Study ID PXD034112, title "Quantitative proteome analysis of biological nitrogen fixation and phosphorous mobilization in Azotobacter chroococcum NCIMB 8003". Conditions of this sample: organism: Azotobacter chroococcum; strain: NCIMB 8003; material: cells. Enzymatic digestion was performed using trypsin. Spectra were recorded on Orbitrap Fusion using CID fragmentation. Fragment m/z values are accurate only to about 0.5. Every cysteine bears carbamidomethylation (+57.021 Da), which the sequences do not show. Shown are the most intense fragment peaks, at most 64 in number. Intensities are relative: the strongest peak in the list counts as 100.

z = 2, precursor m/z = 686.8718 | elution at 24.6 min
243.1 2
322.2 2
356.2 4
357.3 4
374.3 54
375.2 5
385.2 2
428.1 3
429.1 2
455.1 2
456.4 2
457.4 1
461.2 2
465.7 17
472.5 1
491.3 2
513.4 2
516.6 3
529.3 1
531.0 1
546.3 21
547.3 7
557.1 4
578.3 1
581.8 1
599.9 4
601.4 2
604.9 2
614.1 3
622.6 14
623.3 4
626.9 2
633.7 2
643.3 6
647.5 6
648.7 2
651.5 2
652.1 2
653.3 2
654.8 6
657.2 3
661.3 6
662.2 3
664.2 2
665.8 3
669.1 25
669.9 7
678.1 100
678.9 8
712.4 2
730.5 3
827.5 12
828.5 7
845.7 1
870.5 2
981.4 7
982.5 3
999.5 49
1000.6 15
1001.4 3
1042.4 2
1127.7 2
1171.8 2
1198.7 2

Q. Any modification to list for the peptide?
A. No.

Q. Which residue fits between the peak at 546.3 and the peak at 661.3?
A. For a gap of 115.0, the match is aspartate (D), with residue mass 115.0.

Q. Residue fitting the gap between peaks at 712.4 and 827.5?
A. Here the gap is 115.1, a match for aspartate (D) with its residue mass of 115.0.

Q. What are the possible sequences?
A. EALELRDGDKAR
Confidence: very high

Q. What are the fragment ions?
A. 356.2 (y3-H2O) | 374.3 (y3) | 375.2 (y3 M+1) | 465.7 (y8 2+) | 546.3 (y5) | 547.3 (y5 M+1) | 622.6 (y11 2+) | 643.3 (y6-H2O) | 661.3 (y6) | 678.1 (parent-H2O 2+) | 712.4 (b6) | 827.5 (b7) | 828.5 (b7 M+1) | 981.4 (b9-H2O) | 999.5 (b9) | 1000.6 (b9 M+1) | 1198.7 (b11)

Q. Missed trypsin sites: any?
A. 2, after R6 and K10.

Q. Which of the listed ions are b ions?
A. b6, b7, b9 and b11.